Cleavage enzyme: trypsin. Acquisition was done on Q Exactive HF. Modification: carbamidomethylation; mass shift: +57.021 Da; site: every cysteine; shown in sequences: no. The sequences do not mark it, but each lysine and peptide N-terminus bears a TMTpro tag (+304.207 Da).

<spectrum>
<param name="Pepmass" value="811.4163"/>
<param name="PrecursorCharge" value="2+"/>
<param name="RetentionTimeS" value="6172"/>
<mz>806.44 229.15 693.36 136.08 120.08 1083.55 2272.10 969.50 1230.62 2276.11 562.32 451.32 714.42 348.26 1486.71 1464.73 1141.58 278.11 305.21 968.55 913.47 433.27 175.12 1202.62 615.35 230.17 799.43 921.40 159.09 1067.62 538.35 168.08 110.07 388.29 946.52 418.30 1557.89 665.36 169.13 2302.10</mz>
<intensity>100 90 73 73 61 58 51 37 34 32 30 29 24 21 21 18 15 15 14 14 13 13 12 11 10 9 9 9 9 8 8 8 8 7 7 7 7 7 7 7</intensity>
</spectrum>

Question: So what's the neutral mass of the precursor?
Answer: The m/z less the proton mass (1.00728), all multiplied by 2, is 1620.818 Da.

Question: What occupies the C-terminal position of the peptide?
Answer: Leucine or isoleucine, i.e. L/I.

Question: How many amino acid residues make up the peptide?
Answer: A total of 10 residues.

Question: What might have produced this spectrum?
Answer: {"QEMLYNFYPL": "confident, 99%"}

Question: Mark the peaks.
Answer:
m/z 120.08: imm. F
m/z 136.08: imm. Y
m/z 229.15: y2
m/z 278.11: int. YN
m/z 305.21: tag ion
m/z 433.27: b1
m/z 562.32: b2
m/z 665.36: a3
m/z 693.36: b3
m/z 806.44: b4
m/z 969.50: b5
m/z 1083.55: b6
m/z 1202.62: a7
m/z 1230.62: b7